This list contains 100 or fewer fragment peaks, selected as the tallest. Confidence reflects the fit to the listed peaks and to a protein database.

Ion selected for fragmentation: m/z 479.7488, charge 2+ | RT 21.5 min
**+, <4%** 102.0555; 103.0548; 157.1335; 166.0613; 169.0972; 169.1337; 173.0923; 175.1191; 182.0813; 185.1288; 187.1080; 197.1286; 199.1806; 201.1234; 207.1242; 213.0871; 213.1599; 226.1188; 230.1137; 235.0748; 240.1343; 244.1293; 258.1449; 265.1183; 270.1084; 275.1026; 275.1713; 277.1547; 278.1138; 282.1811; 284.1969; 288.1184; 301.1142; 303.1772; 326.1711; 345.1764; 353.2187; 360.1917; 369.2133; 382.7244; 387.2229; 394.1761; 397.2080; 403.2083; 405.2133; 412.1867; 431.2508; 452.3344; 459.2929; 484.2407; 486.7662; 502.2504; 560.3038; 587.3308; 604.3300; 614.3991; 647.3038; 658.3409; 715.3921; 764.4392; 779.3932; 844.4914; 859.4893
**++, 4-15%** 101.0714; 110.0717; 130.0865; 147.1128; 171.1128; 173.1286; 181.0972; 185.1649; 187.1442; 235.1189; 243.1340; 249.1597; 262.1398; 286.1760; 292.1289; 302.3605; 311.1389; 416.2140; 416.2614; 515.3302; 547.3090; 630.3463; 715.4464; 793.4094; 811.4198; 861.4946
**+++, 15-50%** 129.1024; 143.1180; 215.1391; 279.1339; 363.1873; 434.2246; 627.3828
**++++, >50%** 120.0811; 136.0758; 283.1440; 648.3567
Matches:
1. FYTLATDK (prob. 99%)
Modified residues: none; Elemental formula: C45H67N9O14; Mass error: +2.4 ppm; Intensity explained: 64%; Backbone bonds with an ion: 7 of 7; Protein match: Membrane protein insertase YidC (yidC, Q5ZR81); Protein positions: 283-290
Labelled peaks: y1+ (147.1128); y2+ (262.1398); y3+ (363.1873); y4+ (434.2246); y5+ (547.3090); y6+ (648.3567); y7+ (811.4198); b2+ (311.1389); b3+ (412.1867); y1-H2O+ (129.1024); y1-NH3+ (130.0865); y2-H2O+ (244.1293); y3-H2O+ (345.1764); y4-H2O+ (416.2140); y6-H2O+ (630.3463); y7-H2O+ (793.4094); y7-H2O++ (397.2080); b3-H2O+ (394.1761); a2+ (283.1440); LA-CO internal (157.1335); AT internal (173.0923); LA internal (185.1288); TL-CO internal (187.1442); TL-H2O internal (197.1286); TL internal (215.1391); YT internal (265.1183); ATD-H2O internal (270.1084); TLA internal (286.1760); ATD internal (288.1184); TLAT internal (387.2229); immonium F (120.0811); immonium Y (136.0758)

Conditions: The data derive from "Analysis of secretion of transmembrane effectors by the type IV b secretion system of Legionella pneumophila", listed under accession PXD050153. Organism: Legionella pneumophila. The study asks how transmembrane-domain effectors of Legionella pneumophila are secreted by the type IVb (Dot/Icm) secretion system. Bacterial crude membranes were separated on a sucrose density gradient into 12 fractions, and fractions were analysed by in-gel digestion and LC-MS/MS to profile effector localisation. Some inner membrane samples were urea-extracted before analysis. Cleaved with trypsin. For these measurements the instrument was Q Exactive and fragmentation was done by HCD.